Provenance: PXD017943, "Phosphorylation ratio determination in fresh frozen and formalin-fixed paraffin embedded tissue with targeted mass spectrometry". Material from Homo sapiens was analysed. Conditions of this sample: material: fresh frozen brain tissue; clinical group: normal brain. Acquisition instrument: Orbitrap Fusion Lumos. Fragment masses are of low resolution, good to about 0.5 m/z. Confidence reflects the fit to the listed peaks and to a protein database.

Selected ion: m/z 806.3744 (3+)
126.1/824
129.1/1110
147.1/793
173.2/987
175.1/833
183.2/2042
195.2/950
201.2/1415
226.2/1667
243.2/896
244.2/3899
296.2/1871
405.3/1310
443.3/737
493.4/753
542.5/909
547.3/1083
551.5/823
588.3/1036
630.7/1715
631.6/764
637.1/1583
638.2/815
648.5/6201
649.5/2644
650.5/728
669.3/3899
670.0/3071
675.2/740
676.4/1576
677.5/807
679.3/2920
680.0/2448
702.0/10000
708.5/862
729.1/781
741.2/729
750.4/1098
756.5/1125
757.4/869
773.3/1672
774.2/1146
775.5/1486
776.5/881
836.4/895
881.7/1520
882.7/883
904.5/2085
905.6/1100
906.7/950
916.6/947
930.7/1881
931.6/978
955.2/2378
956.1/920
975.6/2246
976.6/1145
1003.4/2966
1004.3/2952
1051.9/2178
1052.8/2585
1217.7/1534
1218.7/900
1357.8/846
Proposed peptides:
1. SSGAS[Phospho]SESVQTVNQAEVESLTVK	0.35
2. SSGASS[Phospho]ESVQTVNQAEVESLTVK	0.25
3. S[Phospho]SGASSESVQTVNQAEVESLTVK	0.15
4. SSGASSES[Phospho]VQTVNQAEVESLTVK	0.15
Protein match: Oxidation resistance protein 1 (OXR1, Q8N573); Position in protein: 363-385; Organism: Homo sapiens; Measured neutral mass: 2416.101 Da
Ions assigned, assuming the first: [(129.1, "y1-H2O+"), (175.1, "b2+"), (443.3, "y4-NH3+"), (542.5, "b11-H2O++"), (547.3, "y5+"), (551.5, "b11++"), (588.3, "b7-H3PO4+"), (675.2, "b8-H3PO4+"), (676.4, "y6+"), (677.5, "y6+ iso1"), (708.5, "b15-H3PO4++"), (773.3, "b8+"), (775.5, "y7+"), (776.5, "y7+ iso1"), (904.5, "y8+"), (905.6, "y8+ iso1"), (930.7, "b19-H3PO4++"), (975.6, "y9+"), (976.6, "y9+ iso1"), (1003.4, "b11-H3PO4+"), (1217.7, "y11+"), (1218.7, "y11+ iso1")]